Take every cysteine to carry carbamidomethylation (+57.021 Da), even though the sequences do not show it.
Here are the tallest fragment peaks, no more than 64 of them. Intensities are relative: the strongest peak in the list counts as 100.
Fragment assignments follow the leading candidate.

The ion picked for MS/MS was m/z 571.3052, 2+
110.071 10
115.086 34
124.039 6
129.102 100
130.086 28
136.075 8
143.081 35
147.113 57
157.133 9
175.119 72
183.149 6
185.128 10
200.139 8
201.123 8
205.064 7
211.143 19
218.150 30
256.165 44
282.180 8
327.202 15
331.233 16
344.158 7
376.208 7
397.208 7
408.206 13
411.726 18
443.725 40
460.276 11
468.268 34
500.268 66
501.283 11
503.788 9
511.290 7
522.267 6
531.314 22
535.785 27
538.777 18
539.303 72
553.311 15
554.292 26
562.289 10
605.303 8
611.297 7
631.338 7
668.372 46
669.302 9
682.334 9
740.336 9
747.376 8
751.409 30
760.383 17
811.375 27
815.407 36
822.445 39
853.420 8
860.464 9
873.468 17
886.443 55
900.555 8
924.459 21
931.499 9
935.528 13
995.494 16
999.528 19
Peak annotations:
129.102 y1-18
539.303 prec-64^2
500.268 y9^2
147.113 y1
886.443 y8
668.372 y6
256.165 b3
443.725 y8^2
822.445 y8-64
815.407 y7
143.081 b2
115.086 a2
468.268 y9-64^2
218.150 y2
751.409 y7-64
130.086 y1-17
811.375 b8
535.785 y10^2
531.314 y5
924.459 b9
999.528 y9
411.726 y8-64^2
995.494 b10
331.233 y3
327.202 b4
408.206 y7^2
935.528 y9-64
460.276 y4
110.071 imm H
185.128 AL internal
860.464 b9-64
503.788 y10-64^2
931.499 b10-64
157.133 AL-28 internal
682.334 b7
200.139 y2-18
747.376 b8-64
201.123 y2-17
611.297 b6
376.208 y7-64^2
Leading candidate: AALAM[+15.9949]HAELAK (0.99)
Modified residues: oxidation on M5
Elemental formula: C49H84N14O15S
Monoisotopic mass: 1140.5961 Da
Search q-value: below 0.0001
Residues the ladder does not order: none

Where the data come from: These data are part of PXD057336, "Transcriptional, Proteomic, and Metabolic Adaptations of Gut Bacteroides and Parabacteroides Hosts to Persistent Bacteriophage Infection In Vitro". Protein digestion was performed with trypsin. MS/MS on Orbitrap Exploris 480, fragmentation by HCD.